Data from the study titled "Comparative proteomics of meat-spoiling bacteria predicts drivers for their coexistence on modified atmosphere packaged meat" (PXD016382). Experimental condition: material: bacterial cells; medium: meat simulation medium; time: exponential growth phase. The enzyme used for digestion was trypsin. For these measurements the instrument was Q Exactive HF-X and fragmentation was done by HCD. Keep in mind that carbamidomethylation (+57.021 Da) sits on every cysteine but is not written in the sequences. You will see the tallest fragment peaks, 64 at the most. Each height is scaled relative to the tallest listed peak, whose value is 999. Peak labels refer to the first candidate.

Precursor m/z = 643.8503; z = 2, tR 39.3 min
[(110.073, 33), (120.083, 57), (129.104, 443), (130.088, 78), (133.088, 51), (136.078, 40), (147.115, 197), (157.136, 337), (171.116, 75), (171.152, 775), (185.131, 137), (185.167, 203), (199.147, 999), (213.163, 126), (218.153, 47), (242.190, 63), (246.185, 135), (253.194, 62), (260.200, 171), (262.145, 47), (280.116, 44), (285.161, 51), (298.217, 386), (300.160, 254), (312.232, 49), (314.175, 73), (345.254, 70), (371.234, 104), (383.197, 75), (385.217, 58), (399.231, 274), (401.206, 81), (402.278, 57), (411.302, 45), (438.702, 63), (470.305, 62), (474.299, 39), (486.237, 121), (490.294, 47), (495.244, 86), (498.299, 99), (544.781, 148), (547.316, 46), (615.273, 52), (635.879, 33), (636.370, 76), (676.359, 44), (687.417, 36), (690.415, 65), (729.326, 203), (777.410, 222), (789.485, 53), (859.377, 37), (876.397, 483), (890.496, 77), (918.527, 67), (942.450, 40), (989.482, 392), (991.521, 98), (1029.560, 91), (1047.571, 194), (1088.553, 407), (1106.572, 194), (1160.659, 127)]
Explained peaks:
110.073 → immonium H
120.083 → immonium F
129.104 → y1-H2O
130.088 → y1-NH3
147.115 → y1
171.152 → a2
185.167 → int(VL-CO)
199.147 → b2
213.163 → int(VL)
262.145 → y2
298.217 → b3
312.232 → int(VVL)
411.302 → b4
438.702 → y7²⁺
486.237 → y4
495.244 → y8²⁺
544.781 → y9²⁺
729.326 → y6
859.377 → y7-NH3
876.397 → y7
989.482 → y8
1088.553 → y9
Interpretation: VVVLFNESHDK
Probability correct: 0.99
Theoretical neutral mass: 1285.6667 Da | Bond coverage: 7 of 10 | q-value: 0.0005